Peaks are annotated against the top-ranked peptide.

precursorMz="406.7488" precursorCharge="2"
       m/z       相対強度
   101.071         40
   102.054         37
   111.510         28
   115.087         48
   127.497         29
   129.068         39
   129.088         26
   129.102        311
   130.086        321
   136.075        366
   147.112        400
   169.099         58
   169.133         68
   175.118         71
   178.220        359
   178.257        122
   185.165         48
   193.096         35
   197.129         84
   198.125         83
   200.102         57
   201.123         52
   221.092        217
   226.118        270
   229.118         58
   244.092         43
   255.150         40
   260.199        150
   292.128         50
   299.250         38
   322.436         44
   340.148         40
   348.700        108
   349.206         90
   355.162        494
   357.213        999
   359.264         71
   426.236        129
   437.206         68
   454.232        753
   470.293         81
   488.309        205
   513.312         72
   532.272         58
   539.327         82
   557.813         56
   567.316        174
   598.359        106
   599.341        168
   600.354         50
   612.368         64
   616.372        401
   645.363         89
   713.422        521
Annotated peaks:
y1	147.112
y2	260.199
y3	359.264
y4	488.309
y5	616.372
y6	713.422
y6++	357.213
b2	197.129
b4	454.232
y1-H2O	129.102
y1-NH3	130.086
y4-H2O	470.293
y5-H2O	598.359
y5-NH3	599.341
y6-NH3++	348.700
b4-NH3	437.206
a2	169.133
a4	426.236
internal-PQ-CO	198.125
internal-EV-CO	201.123
internal-PQ	226.118
internal-EV	229.118
internal-PQE	355.162
internal-PQEVI	567.316
Imm-Q	101.071
Proposed peptides:
- VPQEVIK	firm
Modifications: none | Monoisotopic mass: 811.4804 Da | Explained intensity: 72% | Observed mass: 811.483 Da | Stretches of unproven order: none

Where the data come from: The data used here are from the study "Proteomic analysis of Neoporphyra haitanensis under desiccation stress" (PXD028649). The specimen is from Pyropia haitanensis. Conditions of this sample: material: thalli; treatment: hydrated (control). The peptides come from proteins digested with trypsin. Instrument: Orbitrap Fusion Lumos; fragmentation: HCD.